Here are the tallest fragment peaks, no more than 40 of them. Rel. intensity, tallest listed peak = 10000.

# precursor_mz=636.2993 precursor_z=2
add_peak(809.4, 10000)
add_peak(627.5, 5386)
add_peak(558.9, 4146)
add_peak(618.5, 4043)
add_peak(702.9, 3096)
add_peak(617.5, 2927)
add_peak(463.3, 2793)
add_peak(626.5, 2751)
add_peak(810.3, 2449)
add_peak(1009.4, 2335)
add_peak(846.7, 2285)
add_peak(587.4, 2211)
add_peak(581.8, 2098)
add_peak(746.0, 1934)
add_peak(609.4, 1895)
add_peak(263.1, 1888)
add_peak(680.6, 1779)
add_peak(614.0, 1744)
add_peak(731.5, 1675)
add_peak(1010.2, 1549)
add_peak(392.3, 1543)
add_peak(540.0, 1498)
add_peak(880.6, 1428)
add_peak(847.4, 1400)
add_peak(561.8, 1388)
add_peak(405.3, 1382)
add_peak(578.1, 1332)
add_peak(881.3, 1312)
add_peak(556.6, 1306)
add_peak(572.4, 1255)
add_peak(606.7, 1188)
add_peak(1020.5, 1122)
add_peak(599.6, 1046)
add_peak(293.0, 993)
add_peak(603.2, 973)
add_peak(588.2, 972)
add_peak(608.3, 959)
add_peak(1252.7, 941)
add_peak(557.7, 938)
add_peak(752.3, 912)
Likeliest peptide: VYEAPGSYGNSK (confidence 90%)
Modifications: none; Theoretical neutral mass: 1270.5830 Da; Explained intensity: 42%; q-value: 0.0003; From protein: DRBM domain-containing protein (KP509_02G065600, A0A8T2VDT6); Residues whose order the peaks leave open: V1-Y2, P5-G6, S7-Y8, G9-K12
Peak assignments: 263.1 is b2; 392.3 is b3; 405.3 is y4; 463.3 is b4; 617.5 is b6; 627.5 is prec-H2O++; 809.4 is y8; 810.3 is y8 M+1; 880.6 is y9; 1009.4 is y10; 1010.2 is y10 M+1; 1020.5 is b10-H2O

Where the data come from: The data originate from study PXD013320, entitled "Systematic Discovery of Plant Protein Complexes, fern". Species of origin: Ceratopteris richardii. Conditions of this sample: run type: fraction series; material: frond extract; extract: native extract, size exclusion chromatography. Cleaved with trypsin. MS/MS acquired on Orbitrap Fusion. Fragments were measured at unit resolution, so match them within 0.5 m/z.